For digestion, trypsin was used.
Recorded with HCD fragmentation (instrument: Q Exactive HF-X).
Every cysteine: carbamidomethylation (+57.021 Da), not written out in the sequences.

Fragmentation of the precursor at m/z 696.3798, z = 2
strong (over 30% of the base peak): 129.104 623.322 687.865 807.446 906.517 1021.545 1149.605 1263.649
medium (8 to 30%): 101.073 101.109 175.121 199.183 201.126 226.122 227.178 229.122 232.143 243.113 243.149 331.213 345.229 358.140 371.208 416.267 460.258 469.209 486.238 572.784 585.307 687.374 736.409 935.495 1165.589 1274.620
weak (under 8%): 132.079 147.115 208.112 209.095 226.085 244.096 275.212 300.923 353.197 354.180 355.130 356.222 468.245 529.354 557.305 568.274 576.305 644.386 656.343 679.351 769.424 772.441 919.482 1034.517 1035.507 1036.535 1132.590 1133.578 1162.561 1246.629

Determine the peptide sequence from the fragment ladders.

Precursor record: m/z 696.3798 | charge 2+ | neutral mass 1390.745 Da.

y ladder, read from the C-terminal end, beginning with water plus a proton (19.018):
y1 175.121: +156.103 = R
y2 232.143: +57.022 = G
y3 331.213: +99.070 = V
y4 460.258: +129.045 = E
y5 623.322: +163.064 = Y
y6 736.409: +113.087 = L/I
y7 807.446: +71.037 = A
y8 906.517: +99.071 = V
y9 1021.545: +115.028 = D
y10 1149.605: +128.060 = Q
y11 1263.649: +114.044 = N
The gap from the last y ion to the whole peptide (MH+) is 128.10, which corresponds to K

The b ladder begins at 1.007 (a proton) and is read from the N-terminus:
b2 243.149: +242.142 = a gap consistent with E + L/I, or K + N
b3 371.208: +128.059 = Q
b4 486.238: +115.030 = D
b5 585.307: +99.069 = V
b6 656.343: +71.036 = A
b7 769.424: +113.081 = L/I

matched_peptide = KNQDVALYEVGR; calculated_mass = 1390.720 Da. The mass differences alone cannot distinguish L from I.

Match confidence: confident, 99%
Fragment ions:
101.07 imm Q
101.11 a1
175.12 y1
226.12 b2-17
232.14 y2
243.11 internal NQ
243.15 b2
244.10 internal QD
331.21 y3
353.20 b3-18
354.18 b3-17
358.14 internal NQD
371.21 b3
460.26 y4
469.21 b4-17
486.24 b4
568.27 b5-17
585.31 b5
623.32 y5
656.34 b6
687.37 prec-18(2+)
687.87 prec-17(2+)
736.41 y6
769.42 b7
807.45 y7
906.52 y8
1021.55 y9
1149.61 y10
1246.63 y11-17
1263.65 y11
Further peaks fit a co-eluting peptide: VEQDM(+15.99)QDIAGLR (2+), giving b2 229.12, y3 345.23, y4 416.27, y5 529.35, y6 644.39, y7 772.44, y8 919.48, y10 1162.56